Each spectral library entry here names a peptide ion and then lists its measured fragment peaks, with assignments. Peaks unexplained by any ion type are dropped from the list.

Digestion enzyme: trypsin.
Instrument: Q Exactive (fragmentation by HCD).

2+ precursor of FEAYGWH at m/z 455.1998
110.072;18 "imm H"
120.081;100 "imm F"
136.076;9 "imm Y"
156.077;61 "y1"
159.092;13 "imm W"
207.113;3 "internal AY-CO"
216.113;3 "internal GW-CO"
235.109;3 "internal AY"
244.107;1 "internal GW"
249.123;42 "a2"
277.118;18 "b2"
281.625;1 "y4²⁺"
292.129;4 "internal AYG"
342.156;6 "y2"
348.157;2 "b3"
399.177;11 "y3"
421.174;1 "internal EAYG"
562.239;7 "y4"
633.277;13 "y5"
744.312;3 "y6-H2O"
762.321;3 "y6"
Probability correct: 99%

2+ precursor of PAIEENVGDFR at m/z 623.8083
120.081;15 "imm F"
141.102;59 "a2"
157.134;7 "internal AI-CO"
169.097;100 "b2"
175.119;22 "y1"
185.129;4 "internal AI"
186.124;10 "internal NV-CO"
214.120;4 "internal NV"
215.139;7 "internal IE-CO"
243.133;6 "internal IE"
282.182;23 "b3"
322.187;99 "y2"
411.224;10 "b4"
494.237;16 "y4"
540.266;4 "b5"
707.348;19 "y6"
818.380;5 "y7-H2O"
819.362;4 "y7-NH3"
836.392;28 "y7"
947.425;7 "y8-H2O"
948.409;4 "y8-NH3"
965.434;49 "y8"
1078.516;41 "y9"
1149.556;23 "y10"
Probability correct: 99%

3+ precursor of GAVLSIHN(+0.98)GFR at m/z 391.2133
110.072;60 "imm H"
120.081;61 "imm F"
129.066;29 "b2"
175.119;25 "y1"
228.134;14 "b3"
316.151;100 "y5²⁺"
372.694;24 "y6²⁺"
379.207;61 "y3"
416.209;52 "y7²⁺"
472.750;30 "y8²⁺"
494.236;81 "y4"
631.296;71 "y5"
744.374;16 "y6"
831.408;38 "y7"
Probability correct: 99%

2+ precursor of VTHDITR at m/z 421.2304
110.072;65 "imm H"
112.088;5 "imm R-NH3"
158.093;5 "y1-NH3"
173.128;22 "a2"
175.119;22 "y1"
201.123;10 "b2"
239.114;16 "internal TH"
253.094;10 "internal HD"
259.140;4 "y2-NH3"
320.173;5 "b3-H2O"
321.172;100 "y5²⁺"
362.689;8 "y6-H2O²⁺"
371.696;39 "y6²⁺"
389.251;26 "y3"
504.278;69 "y4"
641.337;34 "y5"
742.385;12 "y6"
Probability correct: 98%

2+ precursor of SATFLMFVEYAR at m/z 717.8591
120.081;22 "imm F"
131.082;14 "a2"
159.076;20 "b2"
175.119;23 "y1"
221.128;24 "internal TF-CO"
233.165;8 "internal FL-CO"
242.114;43 "b3-H2O"
249.124;21 "internal TF"
260.124;21 "b3"
261.160;12 "internal FL"
389.182;34 "b4-H2O"
392.195;8 "y3-NH3"
409.219;25 "y3"
502.268;8 "b5-H2O"
538.263;20 "y4"
637.329;31 "y5"
784.401;73 "y6"
915.440;100 "y7"
1028.519;60 "y8"
1175.583;20 "y9"
Probability correct: 99%